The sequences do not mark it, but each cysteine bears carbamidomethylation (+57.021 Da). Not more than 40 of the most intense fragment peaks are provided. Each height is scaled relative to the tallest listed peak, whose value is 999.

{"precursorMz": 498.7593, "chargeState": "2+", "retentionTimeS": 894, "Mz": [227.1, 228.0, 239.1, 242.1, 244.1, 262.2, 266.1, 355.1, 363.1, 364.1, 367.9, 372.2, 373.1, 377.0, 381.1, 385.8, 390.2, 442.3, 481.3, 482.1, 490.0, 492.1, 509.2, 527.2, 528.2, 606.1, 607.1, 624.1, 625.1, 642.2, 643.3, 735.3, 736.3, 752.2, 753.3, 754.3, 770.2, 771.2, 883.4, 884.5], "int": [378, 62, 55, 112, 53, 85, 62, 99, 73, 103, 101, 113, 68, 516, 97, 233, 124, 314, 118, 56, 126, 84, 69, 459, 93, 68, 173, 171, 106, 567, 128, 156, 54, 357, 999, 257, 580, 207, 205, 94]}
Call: IIQDHQDK [high]
Chemical formula: C42H69N13O15
Theoretical neutral mass: 995.5036 Da
Error: +0.4 ppm
Bonds covered: 6 of 7
Organism: Bacillus subtilis
Precursor neutral mass: 995.504 Da
Annotated peaks: 227.1 (b(2)) | 244.1 (y(2)-H2O) | 262.2 (y(2)) | 355.1 (b(3)) | 372.2 (y(3)-H2O) | 385.8 (y(6)(2+)) | 390.2 (y(3)) | 442.3 (y(7)(2+)) | 509.2 (y(4)-H2O) | 527.2 (y(4)) | 528.2 (y(4) 13C) | 607.1 (b(5)) | 642.2 (y(5)) | 643.3 (y(5) 13C) | 735.3 (b(6)) | 736.3 (b(6) 13C) | 753.3 (y(6)-NH3) | 754.3 (y(6)-NH3 13C) | 770.2 (y(6)) | 771.2 (y(6) 13C) | 883.4 (y(7)) | 884.5 (y(7) 13C)

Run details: The sample analysed here came from Bacillus subtilis subsp. subtilis NCIB 3610 = ATCC 6051 = DSM 10. Sample details: strain: NCIB 3610; material: pellicle biofilm cells; time: 28 h. The proteins underwent trypsin digestion. These are HCD spectra. MS2 resolution: low (0.5 m/z tolerance).